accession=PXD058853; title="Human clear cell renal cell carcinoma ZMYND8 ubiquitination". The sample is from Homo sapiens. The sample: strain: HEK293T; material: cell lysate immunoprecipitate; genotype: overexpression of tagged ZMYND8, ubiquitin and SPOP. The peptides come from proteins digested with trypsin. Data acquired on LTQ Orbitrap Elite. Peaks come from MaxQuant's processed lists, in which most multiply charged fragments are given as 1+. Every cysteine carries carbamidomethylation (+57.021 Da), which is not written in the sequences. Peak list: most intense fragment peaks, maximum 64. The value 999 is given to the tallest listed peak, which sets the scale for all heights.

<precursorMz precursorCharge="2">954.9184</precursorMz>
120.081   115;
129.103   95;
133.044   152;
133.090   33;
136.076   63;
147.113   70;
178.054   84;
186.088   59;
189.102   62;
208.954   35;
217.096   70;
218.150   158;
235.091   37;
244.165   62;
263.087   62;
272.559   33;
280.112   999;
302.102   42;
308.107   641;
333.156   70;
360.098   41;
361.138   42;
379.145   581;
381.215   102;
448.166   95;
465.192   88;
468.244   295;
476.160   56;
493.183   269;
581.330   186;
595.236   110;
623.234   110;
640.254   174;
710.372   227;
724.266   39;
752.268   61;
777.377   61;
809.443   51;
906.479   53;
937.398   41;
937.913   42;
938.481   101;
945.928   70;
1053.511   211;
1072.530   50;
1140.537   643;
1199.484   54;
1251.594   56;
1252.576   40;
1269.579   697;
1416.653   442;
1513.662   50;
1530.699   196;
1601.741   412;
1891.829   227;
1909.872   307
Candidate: CFANFESDEVELSYAK, probability 0.99
Elemental formula: C84H121N19O30S | Calculated monoisotopic mass: 1907.8247 Da | Error: -1.3 ppm | Share of listed intensity explained: 82% | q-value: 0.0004 | Protein: Heterogeneous nuclear ribonucleoprotein U (HNRNPU, Q00839) | Taxon: Homo sapiens | Neutral mass: 1907.822 Da | Specificity: one end was not made by the enzyme | Order not shown by the fragments: C1-F2
Ions assigned: 120.081 immonium F; 129.103 y1-H2O+; 133.044 a1+; 136.076 immonium Y; 147.113 y1+; 186.088 AN internal; 218.150 y2+; 280.112 a2+; 308.107 b2+; 333.156 FAN internal; 361.138 b3-H2O+; 379.145 b3+; 381.215 y3+; 465.192 a4+; 468.244 y4+; 476.160 b4-NH3+; 493.183 b4+; 581.330 y5+; 623.234 b5-NH3+; 640.254 b5+; 710.372 y6+; 752.268 b6-NH3+; 809.443 y7+; 938.481 y8+; 945.928 precursor-H2O++; 1053.511 y9+; 1140.537 y10+; 1199.484 b10+; 1252.576 y11-NH3+; 1269.579 y11+; 1416.653 y12+; 1513.662 y13-NH3+; 1530.699 y13+; 1601.741 y14+